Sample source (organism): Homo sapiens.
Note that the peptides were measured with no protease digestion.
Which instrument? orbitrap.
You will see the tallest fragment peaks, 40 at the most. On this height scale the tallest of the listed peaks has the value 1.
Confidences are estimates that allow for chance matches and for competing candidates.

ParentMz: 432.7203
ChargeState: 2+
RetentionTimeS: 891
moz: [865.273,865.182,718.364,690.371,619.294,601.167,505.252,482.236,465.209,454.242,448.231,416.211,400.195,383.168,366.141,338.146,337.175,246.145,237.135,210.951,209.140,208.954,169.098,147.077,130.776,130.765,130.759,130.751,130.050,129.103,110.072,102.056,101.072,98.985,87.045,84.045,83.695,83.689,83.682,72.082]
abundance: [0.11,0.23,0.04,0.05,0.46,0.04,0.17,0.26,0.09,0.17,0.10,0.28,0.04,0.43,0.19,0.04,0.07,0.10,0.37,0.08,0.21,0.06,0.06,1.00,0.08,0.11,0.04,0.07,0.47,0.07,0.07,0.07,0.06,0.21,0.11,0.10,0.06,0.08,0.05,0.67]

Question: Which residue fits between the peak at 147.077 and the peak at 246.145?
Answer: The spacing comes out at 99.068. That corresponds to valine (V), residue mass 99.068.

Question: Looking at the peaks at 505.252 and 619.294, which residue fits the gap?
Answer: Difference 114.042, in line with asparagine (N) (residue mass 114.043).

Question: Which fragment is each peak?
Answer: 72.082 -> V immonium; 84.045 -> Q-17 immonium; 101.072 -> Q immonium; 110.072 -> H immonium; 130.050 -> y(1)-17; 147.077 -> y(1); 209.140 -> a(2); 237.135 -> b(2); 246.145 -> y(2); 383.168 -> PGGGN internal; 448.231 -> b(5); 482.236 -> PGGGNV internal; 505.252 -> b(6); 619.294 -> b(7); 690.371 -> a(8); 718.364 -> b(8)

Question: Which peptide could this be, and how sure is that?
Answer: {"HVPGGGNVQ": "99%"}

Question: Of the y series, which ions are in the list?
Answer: y1 and y2.

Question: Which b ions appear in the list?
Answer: b2, b5, b6, b7 and b8.

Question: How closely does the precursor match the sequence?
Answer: Expected m/z 432.7198; deviation +1.3 ppm.

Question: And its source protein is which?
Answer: Microtubule-associated protein 4 (MAP4, P27816), residues 1016 to 1024.